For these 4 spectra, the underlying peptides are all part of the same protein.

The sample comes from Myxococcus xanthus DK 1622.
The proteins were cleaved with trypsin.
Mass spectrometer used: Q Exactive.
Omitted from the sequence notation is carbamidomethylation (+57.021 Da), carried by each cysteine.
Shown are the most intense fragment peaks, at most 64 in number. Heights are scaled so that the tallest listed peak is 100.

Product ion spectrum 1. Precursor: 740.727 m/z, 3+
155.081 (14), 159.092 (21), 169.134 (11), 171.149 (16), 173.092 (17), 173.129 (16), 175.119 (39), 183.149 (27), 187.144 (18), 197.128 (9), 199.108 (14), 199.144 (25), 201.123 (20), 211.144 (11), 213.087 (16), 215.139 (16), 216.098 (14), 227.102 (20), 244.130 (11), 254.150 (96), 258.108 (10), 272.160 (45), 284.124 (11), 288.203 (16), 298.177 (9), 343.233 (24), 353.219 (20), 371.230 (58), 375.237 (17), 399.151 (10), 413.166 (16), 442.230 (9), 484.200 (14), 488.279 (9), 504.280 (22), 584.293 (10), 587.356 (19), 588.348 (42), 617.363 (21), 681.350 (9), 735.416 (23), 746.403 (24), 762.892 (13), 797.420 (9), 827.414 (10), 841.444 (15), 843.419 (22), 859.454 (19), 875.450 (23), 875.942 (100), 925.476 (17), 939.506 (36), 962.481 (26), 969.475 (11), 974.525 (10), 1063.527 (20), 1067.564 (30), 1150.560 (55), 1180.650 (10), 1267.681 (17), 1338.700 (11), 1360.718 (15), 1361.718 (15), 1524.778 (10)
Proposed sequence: ATVVVPEGEASIQGFFPTKSR, probability 0.99
Labelled peaks: 155.081: b2-H2O; 169.134: internal VP-CO; 171.149: internal VV-CO; 173.092: b2; 173.129: internal TV-CO; 175.119: y1; 197.128: internal VP; 199.108: internal PT; 199.144: internal VV; 201.123: internal TV; 227.102: internal PE; 254.150: b3-H2O; 258.108: internal GEA; 272.160: b3; 284.124: internal PEG; 343.233: a4; 353.219: b4-H2O; 371.230: b4; 413.166: internal PEGE; 588.348: y5; 735.416: y6; 762.892: y14^2; 827.414: y15^2; 875.942: y16^2; 925.476: y17^2; 939.506: y8; 1067.564: y9; 1180.650: y10; 1267.681: y11; 1338.700: b14; 1524.778: y14

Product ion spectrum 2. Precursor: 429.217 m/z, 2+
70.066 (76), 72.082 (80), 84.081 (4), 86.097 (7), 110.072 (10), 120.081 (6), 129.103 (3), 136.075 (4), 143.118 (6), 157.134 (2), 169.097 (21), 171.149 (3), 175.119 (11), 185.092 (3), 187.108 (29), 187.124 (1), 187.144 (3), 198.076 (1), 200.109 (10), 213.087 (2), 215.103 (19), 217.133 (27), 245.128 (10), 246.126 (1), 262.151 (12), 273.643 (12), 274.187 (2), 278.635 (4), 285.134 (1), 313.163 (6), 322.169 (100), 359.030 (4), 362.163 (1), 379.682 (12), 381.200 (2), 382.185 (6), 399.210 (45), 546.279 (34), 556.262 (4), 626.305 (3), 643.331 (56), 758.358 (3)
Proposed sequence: VDPFHSR, probability 0.99
Labelled peaks: 70.066: immonium P; 72.082: immonium V; 110.072: immonium H; 120.081: immonium F; 175.119: y1; 185.092: internal DP-CO; 187.108: a2; 213.087: internal DP; 215.103: b2; 217.133: internal PF-CO; 245.128: internal PF; 262.151: y2; 273.643: y4^2; 285.134: internal FH; 313.163: y5-H2O^2; 322.169: y5^2; 379.682: y6^2; 381.200: y3-H2O; 382.185: y3-NH3; 399.210: y3; 546.279: y4; 626.305: y5-NH3; 643.331: y5; 758.358: y6

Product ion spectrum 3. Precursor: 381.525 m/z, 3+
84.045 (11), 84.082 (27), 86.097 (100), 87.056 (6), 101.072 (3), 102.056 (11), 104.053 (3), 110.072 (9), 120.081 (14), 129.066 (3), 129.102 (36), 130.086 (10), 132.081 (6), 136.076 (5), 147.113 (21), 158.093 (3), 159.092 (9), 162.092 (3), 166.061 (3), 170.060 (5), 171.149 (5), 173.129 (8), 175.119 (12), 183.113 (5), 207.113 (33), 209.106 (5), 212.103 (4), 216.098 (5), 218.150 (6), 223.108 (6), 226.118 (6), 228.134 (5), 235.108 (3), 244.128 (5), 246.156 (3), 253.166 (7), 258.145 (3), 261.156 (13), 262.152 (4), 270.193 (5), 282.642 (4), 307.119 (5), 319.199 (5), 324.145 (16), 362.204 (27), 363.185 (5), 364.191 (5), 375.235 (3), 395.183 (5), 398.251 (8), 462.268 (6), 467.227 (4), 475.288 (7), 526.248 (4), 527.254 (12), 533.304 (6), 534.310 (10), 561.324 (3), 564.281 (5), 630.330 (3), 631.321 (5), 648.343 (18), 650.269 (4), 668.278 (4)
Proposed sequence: WHAEGSLTNK, probability 0.99
Labelled peaks: 84.045: immonium E-H2O; 84.082: immonium K-NH3; 86.097: immonium L/I; 87.056: immonium N; 102.056: immonium E; 110.072: immonium H; 129.102: y1-H2O; 130.086: y1-NH3; 147.113: y1; 159.092: immonium W; 244.128: y2-NH3; 258.145: internal GSL; 261.156: y2; 324.145: b2; 362.204: y3; 395.183: b3; 475.288: y4; 650.269: b6-H2O; 668.278: b6

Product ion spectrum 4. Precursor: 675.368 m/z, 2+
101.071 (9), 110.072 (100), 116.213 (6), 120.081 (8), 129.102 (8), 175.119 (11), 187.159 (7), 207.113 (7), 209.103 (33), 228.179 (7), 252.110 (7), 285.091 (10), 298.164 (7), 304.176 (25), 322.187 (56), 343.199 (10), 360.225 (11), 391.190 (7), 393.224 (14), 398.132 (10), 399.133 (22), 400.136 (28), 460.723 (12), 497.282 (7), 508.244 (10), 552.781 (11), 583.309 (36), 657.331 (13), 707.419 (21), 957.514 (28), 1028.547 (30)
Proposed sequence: ALHAYSPLHNVK, probability 0.99
Labelled peaks: 110.072: immonium H; 129.102: y1-H2O; 209.103: internal HA; 252.110: internal HN; 304.176: b3-H2O; 322.187: b3; 343.199: y3-NH3; 360.225: y3; 393.224: b4; 497.282: y4; 552.781: b10^2; 583.309: y10^2; 707.419: y6; 957.514: y8; 1028.547: y9

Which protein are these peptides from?
prolyl oligopeptidase (MXAN_3129, Q1D7P1).

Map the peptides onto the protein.
ATVVVPEGEASIQGFFPTKSR (354-374), WHAEGSLTNK (536-545), ALHAYSPLHNVK (632-643), VDPFHSR (662-668).

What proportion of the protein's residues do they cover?
The sequence coverage is 50 of 735 residues, equal to 7%.